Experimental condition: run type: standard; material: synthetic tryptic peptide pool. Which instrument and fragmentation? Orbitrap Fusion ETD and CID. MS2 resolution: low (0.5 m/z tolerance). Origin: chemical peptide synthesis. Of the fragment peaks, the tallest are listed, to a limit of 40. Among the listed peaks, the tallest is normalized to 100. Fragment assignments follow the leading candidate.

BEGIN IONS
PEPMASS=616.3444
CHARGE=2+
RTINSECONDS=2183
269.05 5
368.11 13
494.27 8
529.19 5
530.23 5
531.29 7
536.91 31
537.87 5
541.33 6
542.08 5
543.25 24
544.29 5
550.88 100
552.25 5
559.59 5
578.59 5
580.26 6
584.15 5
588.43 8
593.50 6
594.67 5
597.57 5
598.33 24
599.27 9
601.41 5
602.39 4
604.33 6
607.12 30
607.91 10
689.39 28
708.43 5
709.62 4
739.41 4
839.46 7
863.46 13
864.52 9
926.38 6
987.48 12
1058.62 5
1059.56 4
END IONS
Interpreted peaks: 543.25: y6; 739.41: y8 +PV; 531.29: y12^2; 689.39: b8; 987.48: b12; 550.88: b13^2 +I; 607.12: p-H2O^2; 544.29: y6+i
Peptide: GLGAGHPVPSGGIL
Match confidence: 0.90
Modified residues: none | Molecular formula: C55H90N16O16 | Explained intensity: 46% | Bonds covered: 5 of 13 | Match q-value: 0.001 | Precursor neutral mass: 1230.674 Da | Peptide ends: one end was not made by the enzyme | Order not fixed by the main ion series: G1-L2, G3-H6, P7-V8, P9-G12